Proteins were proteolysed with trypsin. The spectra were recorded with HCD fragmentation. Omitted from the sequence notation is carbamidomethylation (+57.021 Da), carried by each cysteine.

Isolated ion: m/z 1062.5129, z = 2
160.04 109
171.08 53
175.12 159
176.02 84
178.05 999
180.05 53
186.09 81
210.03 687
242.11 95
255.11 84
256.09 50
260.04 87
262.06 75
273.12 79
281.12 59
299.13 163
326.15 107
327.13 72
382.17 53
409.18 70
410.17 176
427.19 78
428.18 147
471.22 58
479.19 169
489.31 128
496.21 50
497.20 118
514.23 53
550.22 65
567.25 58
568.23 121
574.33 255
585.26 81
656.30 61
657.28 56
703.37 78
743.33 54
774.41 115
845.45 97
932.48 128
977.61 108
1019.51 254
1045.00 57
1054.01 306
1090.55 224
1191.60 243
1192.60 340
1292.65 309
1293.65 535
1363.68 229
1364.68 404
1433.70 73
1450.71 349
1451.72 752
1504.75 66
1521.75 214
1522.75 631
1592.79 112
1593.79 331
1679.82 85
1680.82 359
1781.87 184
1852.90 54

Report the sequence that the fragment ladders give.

Since the precursor at m/z 1062.5129 has charge 2+, its neutral mass is 2123.011 Da.

y fragments, read from the C-terminus, starting with one water and one proton (19.018):
y1 175.12: +156.10 = R
y 574.33: +399.21 = unidentified residues
y 703.37: +129.04 = E
y 774.41: +71.04 = A
y 845.45: +71.04 = A
y 932.48: +87.03 = S
y 1019.51: +87.03 = S
y 1090.55: +71.04 = A
y 1191.60: +101.05 = T
y 1292.65: +101.05 = T
y 1363.68: +71.03 = A
y 1450.71: +87.03 = S
y 1521.75: +71.04 = A
y 1592.79: +71.04 = A
y 1679.82: +87.03 = S
From the end of the y ladder to the whole peptide (MH+): 444.20 = unidentified residues

b series (read from the N-terminus; start 1.007, a proton):
b2 186.09: +185.08 = a gap consistent with A + N, or G + Q
b3 273.12: +87.03 = S

Between the cleavages of b 273.12 and y 1679.82, by the precursor mass: 172.09 = a gap consistent with A + T

These singly charged ions give only part of the sequence: [185.08]S[172.09]SAASATTASSAAE[399.21]R.

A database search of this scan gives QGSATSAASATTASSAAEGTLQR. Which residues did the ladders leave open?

QG accounts for the 185.08 gap (calc. 185.080).
AT accounts for the 172.09 gap (calc. 172.085).
GTLQ accounts for the 399.21 gap (calc. 399.212).
Its calculated mass is 2123.009 Da, and the precursor gives 2123.011.

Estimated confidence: almost certain
Assignments:
m/z 175.12: y1
m/z 574.33: y5
m/z 703.37: y6
m/z 774.41: y7
m/z 845.45: y8
m/z 932.48: y9
m/z 1019.51: y10
m/z 1090.55: y11
m/z 1191.60: y12
m/z 1292.65: y13
m/z 1363.68: y14
m/z 1450.71: y15
m/z 1521.75: y16
m/z 1592.79: y17
m/z 1679.82: y18
m/z 186.09: b2
m/z 273.12: b3
m/z 255.11: b3-H2O
m/z 256.09: b3-NH3
m/z 326.15: b4-H2O
m/z 327.13: b4-NH3
m/z 427.19: b5-H2O
m/z 428.18: b5-NH3
m/z 514.23: b6-H2O
m/z 585.26: b7-H2O
m/z 656.30: b8-H2O
m/z 657.28: b8-NH3
m/z 743.33: b9-H2O
m/z 1054.01: precursor-NH3++
m/z 1192.60: y12 isotope